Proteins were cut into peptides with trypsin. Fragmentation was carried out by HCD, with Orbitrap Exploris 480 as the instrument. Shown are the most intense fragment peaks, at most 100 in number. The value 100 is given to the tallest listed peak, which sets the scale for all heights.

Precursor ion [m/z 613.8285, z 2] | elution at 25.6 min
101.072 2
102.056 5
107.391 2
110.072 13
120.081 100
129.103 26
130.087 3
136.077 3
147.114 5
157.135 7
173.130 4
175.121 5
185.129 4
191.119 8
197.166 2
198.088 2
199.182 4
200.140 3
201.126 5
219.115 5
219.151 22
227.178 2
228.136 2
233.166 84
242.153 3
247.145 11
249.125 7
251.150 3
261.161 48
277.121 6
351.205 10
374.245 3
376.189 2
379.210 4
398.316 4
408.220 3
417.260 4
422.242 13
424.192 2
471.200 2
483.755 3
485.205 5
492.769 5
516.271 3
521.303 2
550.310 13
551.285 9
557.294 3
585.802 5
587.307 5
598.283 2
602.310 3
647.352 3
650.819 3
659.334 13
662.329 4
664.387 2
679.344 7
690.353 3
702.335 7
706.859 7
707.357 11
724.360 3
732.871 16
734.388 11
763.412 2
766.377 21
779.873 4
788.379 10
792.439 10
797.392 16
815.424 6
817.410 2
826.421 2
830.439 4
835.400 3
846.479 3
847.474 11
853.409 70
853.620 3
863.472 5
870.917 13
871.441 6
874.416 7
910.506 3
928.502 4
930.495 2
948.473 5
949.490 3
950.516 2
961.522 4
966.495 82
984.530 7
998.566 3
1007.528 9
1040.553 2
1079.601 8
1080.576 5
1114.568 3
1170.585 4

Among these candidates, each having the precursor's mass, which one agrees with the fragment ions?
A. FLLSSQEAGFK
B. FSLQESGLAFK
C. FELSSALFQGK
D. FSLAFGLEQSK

Candidate A. Looking at matched b and y ions, we get 11 for A, 1 for B, 3 for C and 1 for D.

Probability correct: 99%
Annotation:
y1: 147.114
y3: 351.205
y4: 422.242
y5: 551.285
y6: 679.344
y7: 766.377
y8: 853.409
y9: 966.495
y9^2: 483.755
b2: 261.161
b3: 374.245
y1-H2O: 129.103
y1-NH3: 130.087
y8-H2O: 835.400
a2: 233.166
internal-LS-CO: 173.130
internal-LL-CO: 199.182
internal-LS: 201.126
internal-LL: 227.178
Imm-Q: 101.072
Imm-E: 102.056
Imm-F: 120.081
Probable co-eluting peptide: VFEFFGEHLSTEKRN/3 at m/z 613.98, with b2 247.145, b3 376.189, y3 417.260, y5 647.352, y6 734.388, y8 984.530, y10 1170.585